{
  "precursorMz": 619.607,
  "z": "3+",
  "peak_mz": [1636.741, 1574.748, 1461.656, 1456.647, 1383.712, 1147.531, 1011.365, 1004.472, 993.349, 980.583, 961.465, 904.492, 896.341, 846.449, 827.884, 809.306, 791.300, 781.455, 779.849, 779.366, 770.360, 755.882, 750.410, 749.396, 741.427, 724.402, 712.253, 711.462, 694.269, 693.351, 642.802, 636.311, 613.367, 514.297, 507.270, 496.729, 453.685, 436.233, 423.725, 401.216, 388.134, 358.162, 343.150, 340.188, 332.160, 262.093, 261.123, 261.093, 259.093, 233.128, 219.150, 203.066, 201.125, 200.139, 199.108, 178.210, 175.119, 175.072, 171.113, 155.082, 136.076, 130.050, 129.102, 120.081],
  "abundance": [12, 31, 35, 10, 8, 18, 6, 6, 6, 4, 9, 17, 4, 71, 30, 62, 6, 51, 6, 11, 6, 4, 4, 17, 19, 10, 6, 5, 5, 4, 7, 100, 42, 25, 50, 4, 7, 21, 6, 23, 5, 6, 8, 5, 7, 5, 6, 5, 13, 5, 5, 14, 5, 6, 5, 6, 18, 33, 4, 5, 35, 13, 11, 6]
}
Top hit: DSPTN[+0.9840]GHGEDPLEAFNR, 0.95
Bond coverage: 11 of 16 | Precursor neutral mass: 1855.799 Da
Fragment assignments:
y5 636.311
y7 846.449
y4 507.270
a2 175.072
y15++ 827.884
y3 436.233
y10 1147.531
y1 175.119
y6 749.396
b2 203.066
y15-H2O 1636.741
y13 1456.647
y11++ 642.802
y7++ 423.725
imm(F) 120.081
b10-H2O 993.349
b10 1011.365
PLE internal 340.188
PT internal 199.108
b9 896.341
PT-CO internal 171.113

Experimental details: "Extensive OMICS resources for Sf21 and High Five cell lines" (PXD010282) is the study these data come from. The study's record names Spodoptera frugiperda and Trichoplusia ni. enzyme=trypsin. Fragment m/z values are singly charged equivalents where a charge could be assigned, and as recorded otherwise.